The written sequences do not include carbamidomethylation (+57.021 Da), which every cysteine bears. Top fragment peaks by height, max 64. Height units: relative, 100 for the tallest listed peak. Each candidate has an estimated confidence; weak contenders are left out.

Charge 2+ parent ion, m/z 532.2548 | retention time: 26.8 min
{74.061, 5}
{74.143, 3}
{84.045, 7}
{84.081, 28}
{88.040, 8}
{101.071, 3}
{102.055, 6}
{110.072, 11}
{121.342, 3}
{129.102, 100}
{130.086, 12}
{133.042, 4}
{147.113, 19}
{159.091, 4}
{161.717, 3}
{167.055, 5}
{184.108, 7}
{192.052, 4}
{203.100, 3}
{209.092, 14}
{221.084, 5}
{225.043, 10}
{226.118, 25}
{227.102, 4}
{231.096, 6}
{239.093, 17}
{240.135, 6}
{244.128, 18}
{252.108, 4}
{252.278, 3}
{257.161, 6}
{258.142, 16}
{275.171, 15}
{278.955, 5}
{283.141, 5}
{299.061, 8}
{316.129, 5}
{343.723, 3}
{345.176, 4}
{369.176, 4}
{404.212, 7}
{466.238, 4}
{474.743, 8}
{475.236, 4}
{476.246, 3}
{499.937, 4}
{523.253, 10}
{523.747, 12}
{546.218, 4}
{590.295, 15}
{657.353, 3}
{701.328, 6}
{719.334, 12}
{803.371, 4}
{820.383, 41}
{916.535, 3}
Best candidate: DKTEWEQK (very high)
Elemental formula: C46H70N12O17
Bond coverage: 7 of 7
Peak annotations:
T immonium: 74.061
E-18 immonium: 84.045
K-17 immonium: 84.081
a1: 88.040
Q immonium: 101.071
E immonium: 102.055
y1-18: 129.102
y1-17: 130.086
y1: 147.113
W immonium: 159.091
b2-18: 226.118
b2-17: 227.102
internal-TE: 231.096
b2: 244.128
y2-18: 257.161
y2-17: 258.142
y2: 275.171
internal-EW: 316.129
b3: 345.176
y3: 404.212
y7^2: 474.743
prec-18^2: 523.253
prec-17^2: 523.747
internal-TEWE: 546.218
y4: 590.295
y5-18: 701.328
y5: 719.334
y6: 820.383

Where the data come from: The sample under study is from Drosophila melanogaster. Conditions of this sample: material: whole adult flies; extract: anti-GFP immunoprecipitate. Digest: trypsin. What were the spectra measured on? Q Exactive.